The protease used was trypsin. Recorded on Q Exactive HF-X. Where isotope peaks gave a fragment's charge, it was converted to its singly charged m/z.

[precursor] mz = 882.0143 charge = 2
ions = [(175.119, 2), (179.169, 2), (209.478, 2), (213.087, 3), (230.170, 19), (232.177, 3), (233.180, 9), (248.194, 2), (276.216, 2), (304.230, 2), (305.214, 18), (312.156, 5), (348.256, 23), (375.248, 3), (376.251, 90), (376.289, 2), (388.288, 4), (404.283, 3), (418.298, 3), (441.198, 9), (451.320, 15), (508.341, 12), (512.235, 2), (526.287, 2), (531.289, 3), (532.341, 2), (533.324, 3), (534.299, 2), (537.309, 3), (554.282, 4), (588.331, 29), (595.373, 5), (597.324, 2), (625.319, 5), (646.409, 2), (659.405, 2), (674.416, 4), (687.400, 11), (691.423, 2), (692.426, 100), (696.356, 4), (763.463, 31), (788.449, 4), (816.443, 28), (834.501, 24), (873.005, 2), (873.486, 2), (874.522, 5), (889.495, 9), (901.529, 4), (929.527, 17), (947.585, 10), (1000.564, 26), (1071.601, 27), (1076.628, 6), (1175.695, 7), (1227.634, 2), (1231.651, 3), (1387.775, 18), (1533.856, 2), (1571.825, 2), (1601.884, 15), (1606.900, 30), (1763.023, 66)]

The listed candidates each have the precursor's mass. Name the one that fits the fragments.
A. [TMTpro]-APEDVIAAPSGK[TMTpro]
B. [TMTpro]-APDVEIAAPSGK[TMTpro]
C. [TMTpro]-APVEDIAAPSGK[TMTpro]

[TMTpro]-APDVEIAAPSGK[TMTpro], listed as B.

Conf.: 99%
Matched peaks: internal PD at 213.087, cleaved tag at 305.214, internal PDV at 312.156, a_1 at 348.256, b_1 at 376.251, internal PDVE at 441.198, y_1 at 451.320, y_2 at 508.341, internal PDVEI at 554.282, b_3 at 588.331, y_3 at 595.373, internal PDVEIA at 625.319, a_4 at 659.405, y_4-H2O at 674.416, b_4 at 687.400, y_4 at 692.426, y_5 at 763.463, a_5 at 788.449, b_5 at 816.443, y_6 at 834.501, parent-H2O++ at 873.005, a_6 at 901.529, b_6 at 929.527, y_7 at 947.585, b_7 at 1000.564, b_8 at 1071.601, y_8 at 1076.628, y_9 at 1175.695, y_11 at 1387.775, parent at 1763.023